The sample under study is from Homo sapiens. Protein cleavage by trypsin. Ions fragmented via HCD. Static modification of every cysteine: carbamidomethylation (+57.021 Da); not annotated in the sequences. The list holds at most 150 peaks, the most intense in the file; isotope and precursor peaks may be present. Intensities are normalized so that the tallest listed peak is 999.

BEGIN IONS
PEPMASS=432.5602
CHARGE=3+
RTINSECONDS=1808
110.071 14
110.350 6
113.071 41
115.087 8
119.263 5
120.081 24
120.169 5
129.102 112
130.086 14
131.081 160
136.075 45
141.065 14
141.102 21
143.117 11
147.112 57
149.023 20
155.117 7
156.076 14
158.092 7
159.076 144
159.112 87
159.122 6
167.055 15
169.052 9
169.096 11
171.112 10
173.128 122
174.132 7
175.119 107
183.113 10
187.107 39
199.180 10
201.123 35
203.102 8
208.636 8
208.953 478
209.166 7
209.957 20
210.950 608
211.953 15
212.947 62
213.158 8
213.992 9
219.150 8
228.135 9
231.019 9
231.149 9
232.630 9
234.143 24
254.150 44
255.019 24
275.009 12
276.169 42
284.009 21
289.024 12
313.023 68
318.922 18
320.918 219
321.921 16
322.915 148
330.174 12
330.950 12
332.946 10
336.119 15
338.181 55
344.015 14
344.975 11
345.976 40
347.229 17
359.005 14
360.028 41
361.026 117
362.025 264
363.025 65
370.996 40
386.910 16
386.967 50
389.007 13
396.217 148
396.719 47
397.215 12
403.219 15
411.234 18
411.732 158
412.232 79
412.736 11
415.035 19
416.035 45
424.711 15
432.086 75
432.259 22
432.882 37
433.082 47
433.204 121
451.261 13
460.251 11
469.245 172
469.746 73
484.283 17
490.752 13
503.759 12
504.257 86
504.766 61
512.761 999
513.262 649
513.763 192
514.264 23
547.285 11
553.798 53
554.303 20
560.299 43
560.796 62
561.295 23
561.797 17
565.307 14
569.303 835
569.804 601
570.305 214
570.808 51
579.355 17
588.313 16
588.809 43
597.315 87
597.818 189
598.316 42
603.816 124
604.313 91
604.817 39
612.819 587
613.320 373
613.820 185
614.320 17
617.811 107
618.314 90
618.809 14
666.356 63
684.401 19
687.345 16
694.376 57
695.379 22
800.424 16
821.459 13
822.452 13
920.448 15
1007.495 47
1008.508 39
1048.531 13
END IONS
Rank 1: ASLSDRTNLYR, 99%
Modifications: none; Intensity explained: 57%; Backbone bonds with an ion: 10 of 10; Organism: Homo sapiens; Precursor neutral mass: 1294.659 Da; Residues whose order the peaks leave open: none
Labelled peaks:
- a(2), 131.08
- imm(Y), 136.08
- b(2)-H2O, 141.07
- y(1)-NH3, 158.09
- b(2), 159.08
- internal-SL-CO, 173.13
- internal-SL-CO 13C, 174.13
- y(1), 175.12
- internal-SL-H2O, 183.11
- internal-SL, 201.12
- internal-NL, 228.14
- b(3)-H2O, 254.15
- y(2), 338.18
- y(6)-NH3(2+), 403.22
- y(6)(2+), 411.73
- y(6)(2+) 13C, 412.23
- y(6)(2+) 13C2, 412.74
- y(3), 451.26
- y(7)(2+), 469.25
- y(7)(2+) 13C, 469.75
- y(8)-H2O(2+), 503.76
- y(8)(2+), 512.76
- y(8)(2+) 13C, 513.26
- y(8)(2+) 13C2, 513.76
- y(8)(2+) 13C3, 514.26
- y(9)-H2O(2+), 560.30
- y(4), 565.31
- y(9)(2+), 569.30
- y(9)(2+) 13C, 569.80
- y(9)(2+) 13C2, 570.31
- y(9)(2+) 13C3, 570.81
- y(10)-H2O(2+), 603.82
- y(10)-H2O(2+) 13C, 604.31
- y(10)-H2O(2+) 13C2, 604.82
- y(10)(2+), 612.82
- y(10)(2+) 13C, 613.32
- y(10)(2+) 13C2, 613.82
- y(10)(2+) 13C3, 614.32
- y(5), 666.36
- y(6), 822.45
- y(7)-NH3, 920.45
- y(8)-NH3, 1007.50
- y(8)-NH3 13C, 1008.51